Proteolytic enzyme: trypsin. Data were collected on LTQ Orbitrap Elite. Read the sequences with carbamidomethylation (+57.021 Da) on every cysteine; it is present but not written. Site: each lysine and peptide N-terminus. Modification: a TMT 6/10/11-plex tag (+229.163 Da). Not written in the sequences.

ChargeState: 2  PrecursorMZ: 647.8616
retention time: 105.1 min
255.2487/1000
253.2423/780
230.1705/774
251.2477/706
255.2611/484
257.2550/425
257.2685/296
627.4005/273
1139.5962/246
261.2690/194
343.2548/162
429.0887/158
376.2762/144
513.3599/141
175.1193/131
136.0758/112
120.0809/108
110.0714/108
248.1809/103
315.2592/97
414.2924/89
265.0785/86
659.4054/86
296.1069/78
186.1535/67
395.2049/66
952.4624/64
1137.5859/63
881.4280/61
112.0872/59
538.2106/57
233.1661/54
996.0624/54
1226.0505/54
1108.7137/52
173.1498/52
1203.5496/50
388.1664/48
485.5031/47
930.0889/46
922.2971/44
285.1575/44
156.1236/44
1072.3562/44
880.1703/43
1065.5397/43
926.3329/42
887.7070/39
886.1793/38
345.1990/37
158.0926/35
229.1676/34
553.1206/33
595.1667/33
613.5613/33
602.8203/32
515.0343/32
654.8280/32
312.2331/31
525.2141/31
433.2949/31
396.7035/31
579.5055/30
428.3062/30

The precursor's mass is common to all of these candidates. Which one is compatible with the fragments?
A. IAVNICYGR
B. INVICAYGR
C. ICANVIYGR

(A)

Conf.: confident
Explained peaks:
- imm(R-NH3), 112.0872
- imm(Y), 136.0758
- y1-NH3, 158.0926
- y1, 175.1193
- cleaved tag, 230.1705
- a1, 315.2592
- b1, 343.2548
- y3, 395.2049
- b2, 414.2924
- b3, 513.3599
- y4-NH3, 538.2106
- b4, 627.4005
- y7, 881.4280
- y8, 952.4624